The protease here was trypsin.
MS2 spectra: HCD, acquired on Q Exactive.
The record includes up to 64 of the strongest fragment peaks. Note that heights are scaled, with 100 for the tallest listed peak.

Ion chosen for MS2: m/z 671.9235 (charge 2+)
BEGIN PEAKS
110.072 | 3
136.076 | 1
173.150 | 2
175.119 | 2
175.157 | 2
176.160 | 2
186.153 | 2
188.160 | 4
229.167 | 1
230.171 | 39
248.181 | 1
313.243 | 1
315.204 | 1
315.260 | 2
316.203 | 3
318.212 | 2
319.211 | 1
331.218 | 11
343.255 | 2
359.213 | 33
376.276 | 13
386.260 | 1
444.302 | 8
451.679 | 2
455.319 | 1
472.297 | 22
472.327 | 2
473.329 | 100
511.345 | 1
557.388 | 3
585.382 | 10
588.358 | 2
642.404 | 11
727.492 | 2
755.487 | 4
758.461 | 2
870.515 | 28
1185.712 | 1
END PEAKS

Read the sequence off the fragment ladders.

For precursor m/z 671.9235 and charge 2+: neutral mass 1341.832 Da.

y series, C-terminal end first, starting from the mass of water plus a proton (19.018):
y1 376.276: +357.258 = K(+229.16)
y2 473.329: +97.053 = P
y3 588.358: +115.029 = D
y5 758.461: +170.103 = a gap consistent with A + V, or G + L/I
Interval from the last y ion to the full peptide (MH+): 584.38 = a gap of unknown composition

b ladder from the N-terminus, baseline proton = 1.007:
b1 359.213: +358.206 = E with the terminal +229.16
b2 472.297: +113.084 = L/I
b3 585.382: +113.085 = L/I
b4 642.404: +57.022 = G
b5 755.487: +113.083 = L/I
b6 870.515: +115.028 = D
Whole peptide (MH+, less water) minus the last b ion: 454.31 = a gap consistent with K(+229.16) + P

We match the spectrum to [TMT6plex]-EILGLDPK[TMT6plex], calculated mass 1341.827 Da. Telling L from I takes more than these masses.

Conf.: confident
Annotation: intact tag = 230.171 | a1 = 331.218 | b1 = 359.213 | y1 = 376.276 | a2 = 444.302 | y2-H2O = 455.319 | b2 = 472.297 | y2 = 473.329 | a3 = 557.388 | b3 = 585.382 | y3 = 588.358 | b4 = 642.404 | a5 = 727.492 | b5 = 755.487 | y5 = 758.461 | b6 = 870.515